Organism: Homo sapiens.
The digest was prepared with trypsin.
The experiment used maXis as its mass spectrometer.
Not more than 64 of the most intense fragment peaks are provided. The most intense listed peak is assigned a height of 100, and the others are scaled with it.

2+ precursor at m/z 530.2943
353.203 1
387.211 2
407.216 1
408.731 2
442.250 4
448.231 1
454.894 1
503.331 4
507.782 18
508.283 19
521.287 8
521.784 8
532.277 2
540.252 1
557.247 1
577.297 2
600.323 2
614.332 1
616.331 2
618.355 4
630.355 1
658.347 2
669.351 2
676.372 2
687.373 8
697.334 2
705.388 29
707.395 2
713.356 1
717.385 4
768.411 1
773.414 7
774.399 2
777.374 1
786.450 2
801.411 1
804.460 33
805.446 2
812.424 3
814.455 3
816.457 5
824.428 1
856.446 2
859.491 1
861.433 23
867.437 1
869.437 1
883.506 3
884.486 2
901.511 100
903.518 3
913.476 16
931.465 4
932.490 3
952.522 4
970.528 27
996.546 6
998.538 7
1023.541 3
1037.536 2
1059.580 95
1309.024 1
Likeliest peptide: [Carbamidomethyl]-TPVSDRVTK (prob. 85%)
Monoisotopic mass: 1058.5720 Da
Backbone bonds with an ion: 8 of 8
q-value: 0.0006
From protein: Albumin (ALB, P02768)
Position in protein: 491-499
Measured neutral mass: 1058.574 Da
Residues whose order the peaks leave open: none
Assignments: 353.203 y6^2+; 442.250 y8-18^2+; 448.231 b8-18^2+; 503.331 y4; 521.287 prec-18^2+; 521.784 prec-17^2+; 557.247 b5; 618.355 y5; 687.373 y6-18; 705.388 y6; 713.356 b6; 786.450 y7-18; 804.460 y7; 812.424 b7; 883.506 y8-18; 884.486 y8-17; 901.511 y8; 913.476 b8; 1059.580 prec